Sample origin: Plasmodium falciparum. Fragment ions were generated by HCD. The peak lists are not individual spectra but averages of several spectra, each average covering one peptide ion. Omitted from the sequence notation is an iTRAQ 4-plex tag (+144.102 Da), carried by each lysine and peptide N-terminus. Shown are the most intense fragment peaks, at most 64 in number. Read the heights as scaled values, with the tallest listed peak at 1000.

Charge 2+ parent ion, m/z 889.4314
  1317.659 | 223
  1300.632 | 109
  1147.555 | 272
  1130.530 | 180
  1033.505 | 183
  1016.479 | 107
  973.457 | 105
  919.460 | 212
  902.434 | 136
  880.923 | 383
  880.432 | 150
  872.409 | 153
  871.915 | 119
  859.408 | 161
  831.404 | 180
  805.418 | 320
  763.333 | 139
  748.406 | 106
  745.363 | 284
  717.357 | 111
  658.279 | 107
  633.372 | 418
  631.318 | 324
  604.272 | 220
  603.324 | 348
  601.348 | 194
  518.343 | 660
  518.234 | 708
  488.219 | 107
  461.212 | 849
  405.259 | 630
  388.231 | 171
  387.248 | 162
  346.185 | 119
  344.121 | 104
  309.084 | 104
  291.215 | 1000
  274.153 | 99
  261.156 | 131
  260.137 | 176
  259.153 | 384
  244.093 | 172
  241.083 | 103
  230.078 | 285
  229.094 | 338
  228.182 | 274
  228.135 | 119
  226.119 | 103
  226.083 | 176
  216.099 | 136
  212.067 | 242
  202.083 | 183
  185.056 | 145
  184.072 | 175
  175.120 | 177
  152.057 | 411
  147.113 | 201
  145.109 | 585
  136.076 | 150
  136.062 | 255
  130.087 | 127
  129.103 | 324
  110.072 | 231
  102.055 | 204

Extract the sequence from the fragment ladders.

The precursor m/z of 889.4314 at charge 2+ translates to a neutral mass of 1776.848 Da.

y-ion ladder, read starting at the C-terminus, from H2O plus a proton (19.018):
y1 291.215: +272.197 = K(+144.10)
y2 405.259: +114.044 = N
y3 518.343: +113.084 = L/I
y4 633.372: +115.029 = D
y6 805.418: +172.046 = a mass that would fit D + G
y7 919.460: +114.042 = N
y8 1033.505: +114.045 = N
y9 1147.555: +114.050 = N
y11 1317.659: +170.104 = a mass that would fit A + V, or G + L/I
Gap from the last y ion to MH+: 460.20 = residues left unassigned

Beginning at a proton (1.007), read the b ions from the N-terminus:
b1 259.153: +258.146 = N with the terminal +144.10
b2 346.185: +87.032 = S
b3 461.212: +115.027 = D
b4 518.234: +57.022 = G
b5 631.318: +113.084 = L/I
b6 745.363: +114.045 = N
b7 859.408: +114.045 = N
b8 973.457: +114.049 = N

What the steps support is NSDGLNNN[gap 172.046]DLNK; they leave the rest open. Read L as L or I.

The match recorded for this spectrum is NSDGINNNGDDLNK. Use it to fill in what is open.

GD weighs 172.048, for the gap of 172.046.
The peptide's calculated mass is 1776.848 Da.

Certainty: 99%
Assigned peaks:
| m/z | ion |
|---|---|
| 145.109 | intact tag |
| 228.135 | internal IN |
| 229.094 | internal NN |
| 259.153 | b1 |
| 291.215 | y1 |
| 346.185 | b2 |
| 387.248 | y2-H2O |
| 388.231 | y2-NH3 |
| 405.259 | y2 |
| 461.212 | b3 |
| 518.234 | b4 |
| 518.343 | y3 |
| 603.324 | a5 |
| 631.318 | b5 |
| 633.372 | y4 |
| 717.357 | a6 |
| 745.363 | b6 |
| 805.418 | y6 |
| 831.404 | a7 |
| 859.408 | b7 |
| 880.432 | precursor-H2O++ |
| 880.923 | precursor-NH3++ |
| 902.434 | y7-NH3 |
| 919.460 | y7 |
| 973.457 | b8 |
| 1016.479 | y8-NH3 |
| 1033.505 | y8 |
| 1130.530 | y9-NH3 |
| 1147.555 | y9 |
| 1300.632 | y11-NH3 |
| 1317.659 | y11 |